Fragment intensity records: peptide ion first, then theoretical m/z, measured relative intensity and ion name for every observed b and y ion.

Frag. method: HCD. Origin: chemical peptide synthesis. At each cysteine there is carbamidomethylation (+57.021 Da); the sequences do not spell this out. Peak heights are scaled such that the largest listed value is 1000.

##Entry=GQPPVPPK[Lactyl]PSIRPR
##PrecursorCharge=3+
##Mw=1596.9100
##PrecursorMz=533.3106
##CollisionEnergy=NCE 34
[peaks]
175.119: 82 (y1), 186.087: 118 (b2), 272.172: 21 (y2), 283.140: 9 (b3), 428.273: 5 (y3), 463.283: 23 (y7^2+)
511.809: 136 (y8^2+), 560.335: 1000 (y9^2+), 609.870: 93 (y10^2+), 658.396: 240 (y11^2+), 706.922: 270 (y12^2+), 725.442: 64 (y6)
925.558: 8 (y7), 1022.611: 37 (y8), 1119.663: 69 (y9), 1218.732: 7 (y10)

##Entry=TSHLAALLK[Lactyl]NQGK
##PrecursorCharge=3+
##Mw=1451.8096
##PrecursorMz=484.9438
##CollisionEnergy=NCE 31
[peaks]
147.113: 506 (y1), 189.087: 46 (b2), 204.134: 208 (y2), 220.119: 30 (b4^2+), 323.680: 147 (y5^2+), 326.146: 121 (b3)
332.193: 195 (y3), 380.222: 166 (y6^2+), 404.240: 23 (b8^2+), 436.764: 47 (y7^2+), 439.230: 127 (b4), 446.236: 839 (y4)
472.282: 86 (y8^2+), 504.298: 556 (b9^2+), 510.267: 197 (b5), 581.304: 1000 (b6), 646.352: 912 (y5), 676.388: 42 (y12^2+)
694.388: 724 (b7), 759.436: 318 (y6), 807.472: 116 (b8), 1121.631: 11 (b10)

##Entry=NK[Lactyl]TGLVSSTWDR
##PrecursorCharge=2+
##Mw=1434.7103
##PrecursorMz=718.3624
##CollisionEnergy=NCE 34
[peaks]
175.119: 281 (y1), 290.146: 33 (y2), 315.166: 595 (b2), 416.214: 103 (b3), 473.235: 45 (b4), 476.225: 28 (y3)
482.248: 39 (y8^2+), 577.273: 46 (y4), 586.320: 33 (b5), 664.305: 82 (y5), 751.337: 466 (y6), 850.405: 446 (y7)
963.489: 106 (y8), 1020.511: 647 (y9), 1121.559: 1000 (y10)

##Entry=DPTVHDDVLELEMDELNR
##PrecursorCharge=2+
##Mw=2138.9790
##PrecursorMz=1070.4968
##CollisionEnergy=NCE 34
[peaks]
175.119: 288 (y1), 213.087: 132 (b2), 289.162: 67 (y2), 314.135: 456 (b3), 402.246: 122 (y3), 413.203: 89 (b4)
531.289: 585 (y4), 550.262: 230 (b5), 646.315: 97 (y5), 665.289: 242 (b6), 777.356: 288 (y6), 780.316: 179 (b7)
864.399: 597 (y14^2+), 879.384: 153 (b8), 906.399: 388 (y7), 913.933: 142 (y15^2+), 964.457: 47 (y16^2+), 992.468: 48 (b9)
1012.983: 480 (y17^2+), 1019.483: 556 (y8), 1121.511: 95 (b10), 1148.525: 623 (y9), 1234.595: 36 (b11), 1261.609: 798 (y10)
1360.678: 469 (y11), 1475.705: 643 (y12), 1590.732: 1000 (y13), 1727.791: 742 (y14), 1826.859: 80 (y15)

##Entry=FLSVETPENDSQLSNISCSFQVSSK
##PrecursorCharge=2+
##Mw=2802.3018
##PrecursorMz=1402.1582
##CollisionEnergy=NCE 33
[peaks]
147.113: 698 (y1), 261.160: 715 (b2), 321.177: 978 (y3), 348.192: 999 (b3), 420.245: 575 (y4), 782.404: 773 (y7)
1029.467: 1000 (y9)

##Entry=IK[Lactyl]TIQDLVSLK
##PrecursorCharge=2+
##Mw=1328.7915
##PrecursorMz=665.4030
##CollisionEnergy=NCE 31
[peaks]
147.113: 763 (y1), 260.197: 118 (y2), 314.207: 592 (b2), 347.229: 236 (y3), 415.255: 462 (b3), 446.297: 169 (y4)
528.339: 52 (b4), 559.381: 45 (y5), 592.350: 13 (b10^2+), 608.861: 42 (y10^2+), 656.398: 23 (b5), 674.408: 121 (y6)
802.467: 311 (y7), 915.551: 159 (y8), 1016.599: 1000 (y9), 1070.609: 32 (b9), 1216.715: 61 (y10)

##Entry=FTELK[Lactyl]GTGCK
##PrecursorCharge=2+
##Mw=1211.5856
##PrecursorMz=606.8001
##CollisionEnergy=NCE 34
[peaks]
147.113: 694 (y1), 249.123: 106 (b2), 307.143: 38 (y2), 364.165: 52 (y3), 378.166: 43 (b3), 465.213: 29 (y4)
522.234: 131 (y5), 533.747: 25 (b9^2+), 849.435: 277 (b7), 906.457: 1000 (b8), 964.477: 392 (y8)

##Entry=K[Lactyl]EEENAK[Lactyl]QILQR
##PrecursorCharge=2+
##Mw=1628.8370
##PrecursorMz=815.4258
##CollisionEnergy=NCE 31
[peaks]
175.119: 646 (y1), 303.178: 771 (y2), 330.166: 989 (b2), 416.262: 1000 (y3), 429.264: 10 (y6^2+), 459.209: 614 (b3)
521.804: 10 (y8^2+), 529.346: 569 (y4), 586.325: 13 (y9^2+), 588.251: 157 (b4), 607.799: 5 (b9^2+), 657.404: 840 (y5)
702.294: 81 (b5), 715.368: 14 (y11^2+), 773.331: 200 (b6), 857.520: 809 (y6), 928.557: 517 (y7), 973.447: 51 (b7)
1042.600: 647 (y8), 1101.506: 65 (b8), 1171.643: 500 (y9), 1214.590: 27 (b9), 1300.686: 905 (y10), 1327.674: 11 (b10)
1429.728: 230 (y11), 1455.733: 11 (b11)

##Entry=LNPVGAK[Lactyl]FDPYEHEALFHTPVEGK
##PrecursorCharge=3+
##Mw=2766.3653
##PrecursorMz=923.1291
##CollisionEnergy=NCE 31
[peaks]
147.113: 185 (y1), 204.134: 320 (y2), 228.134: 1000 (b2), 325.187: 436 (b3), 333.177: 205 (y3), 424.255: 52 (b4)
432.245: 13 (y4), 457.740: 39 (y8^2+), 481.277: 30 (b5), 514.282: 49 (y9^2+), 529.298: 785 (y5), 552.314: 22 (b6)
556.293: 46 (b10^2+), 614.322: 8 (y11^2+), 630.346: 253 (y6), 637.824: 14 (b11^2+), 682.852: 90 (y12^2+), 702.346: 4 (b12^2+)
747.373: 33 (y13^2+), 752.430: 21 (b7), 767.405: 227 (y7), 828.904: 29 (y14^2+), 835.396: 22 (b14^2+), 877.431: 611 (y15^2+)
899.499: 55 (b8), 914.473: 164 (y8), 927.457: 5 (b16^2+), 934.944: 194 (y16^2+), 1000.991: 20 (b17^2+), 1008.479: 143 (y17^2+)
1014.525: 18 (b9), 1027.557: 54 (y9), 1069.521: 12 (b18^2+), 1098.594: 156 (y10), 1108.537: 250 (y18^2+), 1144.055: 123 (y19^2+)
1172.566: 661 (y20^2+), 1218.105: 7 (b21^2+), 1222.100: 28 (y21^2+), 1227.637: 168 (y11), 1270.626: 177 (y22^2+), 1327.648: 12 (y23^2+)
1364.696: 77 (y12), 1403.684: 15 (b12), 1493.738: 8 (y13), 1656.802: 4 (y14), 1753.854: 81 (y15)

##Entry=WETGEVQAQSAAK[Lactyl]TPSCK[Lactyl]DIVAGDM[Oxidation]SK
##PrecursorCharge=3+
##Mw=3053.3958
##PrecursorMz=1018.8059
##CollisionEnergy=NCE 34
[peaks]
147.113: 126 (y1), 234.145: 175 (y2), 553.229: 564 (y5), 624.266: 1000 (y6), 723.334: 367 (y7), 830.368: 310 (b7)
872.413: 420 (b16^2+), 951.445: 245 (y9)

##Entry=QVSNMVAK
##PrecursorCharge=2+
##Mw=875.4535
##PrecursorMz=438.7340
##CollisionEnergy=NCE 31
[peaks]
147.113: 585 (y1), 218.150: 721 (y2), 224.633: 4 (y4^2+), 228.134: 99 (b2), 281.655: 9 (y5^2+), 315.166: 3 (b3)
317.218: 272 (y3), 325.171: 37 (y6^2+), 374.705: 13 (y7^2+), 429.209: 15 (b4), 448.259: 264 (y4), 560.250: 29 (b5)
562.302: 207 (y5), 649.334: 1000 (y6), 659.318: 13 (b6), 730.355: 35 (b7), 748.402: 98 (y7)

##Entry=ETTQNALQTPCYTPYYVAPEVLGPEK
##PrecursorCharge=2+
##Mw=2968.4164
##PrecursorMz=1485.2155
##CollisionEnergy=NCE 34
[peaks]
147.113: 68 (y1), 231.098: 85 (b2), 373.208: 101 (y3), 430.230: 646 (y4), 543.314: 292 (y5), 574.247: 69 (b5)
642.382: 176 (y6), 645.284: 205 (b6), 868.477: 1000 (y8), 939.515: 587 (y9), 987.474: 83 (b9), 1038.583: 141 (y10)
1201.646: 137 (y11), 1461.762: 361 (y13), 1562.810: 118 (y14), 1982.957: 145 (y17)

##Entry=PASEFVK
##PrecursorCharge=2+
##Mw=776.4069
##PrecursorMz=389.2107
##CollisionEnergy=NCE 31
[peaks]
147.113: 585 (y1), 169.097: 356 (b2), 246.181: 169 (y2), 256.129: 111 (b3), 385.172: 167 (b4), 393.250: 186 (y3)
522.292: 62 (y4), 532.240: 319 (b5), 609.324: 781 (y5), 631.309: 25 (b6), 680.361: 1000 (y6)